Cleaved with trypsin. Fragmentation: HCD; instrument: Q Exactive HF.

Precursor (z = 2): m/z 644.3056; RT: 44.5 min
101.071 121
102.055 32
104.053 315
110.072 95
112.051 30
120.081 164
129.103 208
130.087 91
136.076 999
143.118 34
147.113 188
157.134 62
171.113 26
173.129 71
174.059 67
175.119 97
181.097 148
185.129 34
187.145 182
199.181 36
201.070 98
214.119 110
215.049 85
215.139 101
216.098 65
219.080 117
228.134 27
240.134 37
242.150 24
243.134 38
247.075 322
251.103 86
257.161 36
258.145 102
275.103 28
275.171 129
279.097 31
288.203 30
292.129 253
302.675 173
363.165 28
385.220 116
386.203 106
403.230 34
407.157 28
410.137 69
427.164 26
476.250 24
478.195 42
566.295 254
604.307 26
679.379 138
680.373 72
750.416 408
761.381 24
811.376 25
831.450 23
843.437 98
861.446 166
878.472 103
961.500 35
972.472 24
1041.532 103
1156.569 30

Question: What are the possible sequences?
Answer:
1) MDYQALYQQK	secure

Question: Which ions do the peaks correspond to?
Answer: 147.113 y1 +K; 275.171 y2 +Q; 403.230 y3 +Q; 566.295 y4 +Y; 679.379 y5 +L; 750.416 y6 +A; 878.472 y7 +Q; 1041.532 y8 +Y; 1156.569 y9 +D; 247.075 b2 +MD; 410.137 b3 +Y; 129.103 y1-H2O; 130.087 y1-NH3; 257.161 y2-H2O; 258.145 y2-NH3; 385.220 y3-H2O; 386.203 y3-NH3; 861.446 y7-NH3; 219.080 a2; 157.134 int. AL-CO; 185.129 int. AL; 251.103 int. DY-CO; 279.097 int. DY; 292.129 int. YQ; 363.165 int. YQA; 407.157 int. DYQ; 476.250 int. YQAL; 478.195 int. DYQA; 101.071 immonium Q; 104.053 immonium M; 136.076 immonium Y

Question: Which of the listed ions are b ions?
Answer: b2 and b3.

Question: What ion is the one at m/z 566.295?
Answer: The m/z 566.295 peak is y4, meaning the last 4 residues (YQQK), charge 1+.

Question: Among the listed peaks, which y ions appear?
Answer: y1, y2, y3, y4, y5, y6, y7, y8 and y9.

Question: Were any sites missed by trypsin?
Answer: Missed cleavages: none.